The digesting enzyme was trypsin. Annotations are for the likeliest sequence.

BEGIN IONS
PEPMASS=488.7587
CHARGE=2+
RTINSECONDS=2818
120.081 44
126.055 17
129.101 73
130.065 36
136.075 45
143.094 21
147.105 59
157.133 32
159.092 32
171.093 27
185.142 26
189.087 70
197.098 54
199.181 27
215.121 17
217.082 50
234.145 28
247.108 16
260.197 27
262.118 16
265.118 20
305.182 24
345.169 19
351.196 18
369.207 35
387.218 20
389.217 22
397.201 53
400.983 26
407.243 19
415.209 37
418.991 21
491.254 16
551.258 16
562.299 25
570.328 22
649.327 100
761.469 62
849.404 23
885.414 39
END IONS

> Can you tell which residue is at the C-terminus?
Lysine, symbol K.

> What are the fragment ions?
234.145	y2
305.182	y3
491.254	y4
562.299	y5
649.327	y6
129.101	y1-H2O
159.092	imm W

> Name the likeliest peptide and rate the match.
[+42.0106]-TALSAWASK (almost certain, 99%)